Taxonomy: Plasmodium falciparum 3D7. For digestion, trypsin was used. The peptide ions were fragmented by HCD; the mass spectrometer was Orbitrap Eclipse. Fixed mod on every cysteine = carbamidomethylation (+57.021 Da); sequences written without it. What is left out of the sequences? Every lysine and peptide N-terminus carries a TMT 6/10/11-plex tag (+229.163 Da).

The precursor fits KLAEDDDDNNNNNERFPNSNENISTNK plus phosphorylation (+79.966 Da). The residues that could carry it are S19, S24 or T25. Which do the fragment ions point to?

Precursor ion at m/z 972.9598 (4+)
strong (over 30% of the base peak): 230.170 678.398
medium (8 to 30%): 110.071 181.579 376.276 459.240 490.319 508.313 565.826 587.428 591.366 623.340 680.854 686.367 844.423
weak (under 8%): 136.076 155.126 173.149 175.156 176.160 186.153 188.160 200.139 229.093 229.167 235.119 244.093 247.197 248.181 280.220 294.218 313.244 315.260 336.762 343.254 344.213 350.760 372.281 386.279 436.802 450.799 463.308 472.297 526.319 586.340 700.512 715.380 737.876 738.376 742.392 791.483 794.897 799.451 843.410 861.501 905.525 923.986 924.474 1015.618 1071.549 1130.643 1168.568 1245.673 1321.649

Localized to S19: KLAEDDDDNNNNNERFPNS[Phospho]NENISTNK. A fit to y4 at 678.398, y5 at 791.483 and y6 at 905.525 is obtained with S19 and not with S24. The ions y3 at 591.366, y4 at 678.398 and y5 at 791.483 fit S19 and not T25.

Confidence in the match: near certain
Assignments: 230.170 whole tag, 678.398 y4, 376.276 y1, 680.854 b8^2, 490.319 y2, 591.366 y3, 565.826 b6^2, 508.313 b5^2, 623.340 b7^2, 587.428 b1, 294.218 b1^2, 791.483 y5, 450.799 b4^2, 350.760 b2^2, 386.279 b3^2, 738.376 b9^2 13C, 737.876 b9^2, 1015.618 b5, 905.525 y6, 1130.643 b6, 794.897 b10^2, 1245.673 b7, 244.093 int. NE, 700.512 b2, 843.410 b11-NH3^2, 229.093 int. NN